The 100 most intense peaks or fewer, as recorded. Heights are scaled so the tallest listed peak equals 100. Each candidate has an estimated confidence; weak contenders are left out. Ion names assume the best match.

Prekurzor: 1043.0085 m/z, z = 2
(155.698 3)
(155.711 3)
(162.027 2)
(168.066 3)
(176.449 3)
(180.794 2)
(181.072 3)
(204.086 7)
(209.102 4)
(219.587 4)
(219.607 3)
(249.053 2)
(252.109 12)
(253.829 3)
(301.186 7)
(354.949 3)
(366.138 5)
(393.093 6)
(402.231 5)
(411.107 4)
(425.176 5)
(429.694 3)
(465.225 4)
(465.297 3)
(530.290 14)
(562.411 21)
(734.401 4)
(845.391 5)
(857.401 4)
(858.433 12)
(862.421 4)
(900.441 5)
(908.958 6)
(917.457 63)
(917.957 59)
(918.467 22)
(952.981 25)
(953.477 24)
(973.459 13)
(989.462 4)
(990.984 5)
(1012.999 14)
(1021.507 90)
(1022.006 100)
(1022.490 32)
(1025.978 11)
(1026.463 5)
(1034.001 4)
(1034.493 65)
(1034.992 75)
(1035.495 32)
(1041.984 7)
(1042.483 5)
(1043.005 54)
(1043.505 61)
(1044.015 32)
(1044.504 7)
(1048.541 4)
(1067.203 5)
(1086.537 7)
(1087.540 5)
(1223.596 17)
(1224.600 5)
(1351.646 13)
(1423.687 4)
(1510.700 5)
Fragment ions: 301.19: y3+ +GPK; 402.23: y4+ +T; 530.29: y5+ +Q; 858.43: y8+ +NVD; 973.46: y9+ +D; 1086.54: y10+ +L; 1223.60: y11+ +H; 1351.65: y12+ +Q; 917.46: y17++; 952.98: y18++ +A; 181.07: b1+ +[+43.0058]-H; 252.11: b2+ +A; 862.42: b8+; 908.96: y17-NH3++; 845.39: b8-NH3+; 1423.69: b13-NH3+; 1034.00: p-H2O++; 1034.49: p-NH3++; 1043.01: p++; 917.96: y17++ isotope; 918.47: y17++ 2nd isotope; 953.48: y18++ isotope; 1034.99: p-NH3++ isotope; 1035.50: p-NH3++ 2nd isotope; 1043.51: p++ isotope; 1044.02: p++ 2nd isotope; 1087.54: y10+ isotope; 1224.60: y11+ isotope
Top candidate: [+43.0058]-HAPINSAQHLDNVDQTGPK - 99%
PTMs: carbamylation on the N-terminus | Chemical formula: C87H137N29O31 | Calculated monoisotopic mass: 2084.0035 Da | Mass error: -0.5 ppm | Backbone bonds with an ion: 10 of 18 | Source protein: Ribosomal RNA-processing protein 8 (RRP8, O43159) | Protein's organism: Homo sapiens | Stretches of unproven order: P3-A7, N12-D14, G17-K19

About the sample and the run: Sample origin: Homo sapiens. The protease used was trypsin. The data were collected using HCD fragmentation.